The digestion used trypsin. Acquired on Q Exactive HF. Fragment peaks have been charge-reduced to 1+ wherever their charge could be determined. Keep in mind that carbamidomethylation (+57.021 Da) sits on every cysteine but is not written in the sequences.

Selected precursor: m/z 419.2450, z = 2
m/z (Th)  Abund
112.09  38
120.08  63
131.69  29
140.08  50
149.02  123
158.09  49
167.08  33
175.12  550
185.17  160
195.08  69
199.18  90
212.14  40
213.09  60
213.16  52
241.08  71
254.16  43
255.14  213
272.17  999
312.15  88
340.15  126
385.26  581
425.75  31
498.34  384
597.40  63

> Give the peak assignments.
112.09  Imm-R-NH3
158.09  y1-NH3
175.12  y1
185.17  int. VI-CO
213.09  a2
213.16  int. VI
241.08  b2
254.16  y2-H2O
255.14  y2-NH3
272.17  y2
312.15  a3
340.15  b3
385.26  y3
498.34  y4
597.40  y5

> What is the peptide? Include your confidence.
{"(pyro)-QEVIIPR": "99%"}

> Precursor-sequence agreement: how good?
The m/z should be 419.2451 in theory, so the error is -0.2 ppm.

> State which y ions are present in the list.
y1, y2, y3, y4 and y5.